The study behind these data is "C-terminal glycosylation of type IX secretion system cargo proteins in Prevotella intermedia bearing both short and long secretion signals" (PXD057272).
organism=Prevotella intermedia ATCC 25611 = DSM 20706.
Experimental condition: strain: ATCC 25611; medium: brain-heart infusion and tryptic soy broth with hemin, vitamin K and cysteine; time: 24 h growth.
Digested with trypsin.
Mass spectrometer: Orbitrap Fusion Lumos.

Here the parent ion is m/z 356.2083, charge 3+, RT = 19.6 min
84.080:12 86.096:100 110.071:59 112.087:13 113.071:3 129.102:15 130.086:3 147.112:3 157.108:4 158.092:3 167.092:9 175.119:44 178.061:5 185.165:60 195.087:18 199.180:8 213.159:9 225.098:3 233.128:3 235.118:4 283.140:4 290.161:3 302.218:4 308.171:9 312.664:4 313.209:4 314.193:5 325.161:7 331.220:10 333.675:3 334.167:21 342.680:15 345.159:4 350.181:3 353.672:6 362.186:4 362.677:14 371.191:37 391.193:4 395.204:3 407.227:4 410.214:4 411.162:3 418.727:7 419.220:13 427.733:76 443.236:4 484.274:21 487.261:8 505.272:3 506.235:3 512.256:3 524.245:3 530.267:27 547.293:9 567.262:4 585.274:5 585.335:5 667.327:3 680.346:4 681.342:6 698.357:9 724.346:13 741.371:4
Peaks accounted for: {"175.119": "y1+", "331.220": "y2+", "547.293": "y4+", "342.680": "y5++", "741.371": "y6+", "371.191": "y6++", "427.733": "y7++", "484.274": "y8++", "213.159": "b2+", "157.108": "y1-H2O+", "158.092": "y1-NH3+", "313.209": "y2-H2O+", "314.193": "y2-NH3+", "443.236": "y3-NH3+", "530.267": "y4-NH3+", "667.327": "y5-NH3+", "333.675": "y5-H2O++", "334.167": "y5-NH3++", "724.346": "y6-NH3+", "362.186": "y6-H2O++", "362.677": "y6-NH3++", "418.727": "y7-H2O++", "419.220": "y7-NH3++", "185.165": "a2+", "167.092": "int(GH-CO)", "195.087": "int(GH)", "225.098": "int(HS)", "308.171": "int(LGH)", "395.204": "int(LGHS)", "411.162": "int(GHSE)", "86.096": "immonium L/I", "110.071": "immonium H", "112.087": "immonium R-NH3"}
Proposed sequence: VILGHSERR [very strong, 99%]
Elemental formula: C45H79N17O13 | Precursor error: -1.2 ppm | Backbone bonds with an ion: 7 of 8 | Protein match: Triosephosphate isomerase (tpiA, A0A2M8TS90)